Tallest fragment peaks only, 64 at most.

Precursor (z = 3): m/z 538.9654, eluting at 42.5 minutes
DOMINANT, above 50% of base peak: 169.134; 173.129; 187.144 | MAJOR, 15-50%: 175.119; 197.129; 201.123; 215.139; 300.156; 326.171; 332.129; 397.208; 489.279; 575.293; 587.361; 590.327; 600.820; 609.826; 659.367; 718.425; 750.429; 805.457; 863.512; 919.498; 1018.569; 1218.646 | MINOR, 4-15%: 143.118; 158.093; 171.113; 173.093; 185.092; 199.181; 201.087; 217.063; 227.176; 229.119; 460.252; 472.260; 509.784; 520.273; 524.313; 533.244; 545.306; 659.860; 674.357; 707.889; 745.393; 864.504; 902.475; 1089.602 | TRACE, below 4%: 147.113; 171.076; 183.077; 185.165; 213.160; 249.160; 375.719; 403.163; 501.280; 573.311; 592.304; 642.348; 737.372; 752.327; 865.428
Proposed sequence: TVPVEAVNSKTSNIR, 99%
Modified residues: none | Molecular formula: C68H119N21O24 | Backbone bonds with an ion: 11 of 14 | Neutral mass: 1613.874 Da | Order not shown by the fragments: T1-V2, S12-I14
What each peak is:
a2	173.129
int. VP-CO	169.134
y8	919.498
y5	590.327
y1	175.119
int. VP	197.129
y7	805.457
int. PVEA	397.208
y11 2+	609.826
b2	201.123
y6	718.425
int. PVE	326.171
y9	1018.569
y11	1218.646
y4	489.279
y12 2+	659.367
int. VEA	300.156
y11-H2O 2+	600.820
y10 2+	545.306
y8 2+	460.252
int. EA	201.087
y10	1089.602
y8-NH3	902.475
y13 2+	707.889
int. VE	229.119
int. AV-CO	143.118
y1-NH3	158.093
y13 3+	472.260
int. AV	171.113
int. EA-CO	173.093
y9 2+	509.784
int. EA-H2O	183.077

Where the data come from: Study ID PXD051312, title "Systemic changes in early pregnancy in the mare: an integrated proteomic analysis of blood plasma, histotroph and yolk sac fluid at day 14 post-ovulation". Biological source: Equus caballus. For digestion, trypsin was used. Fragmentation type: HCD.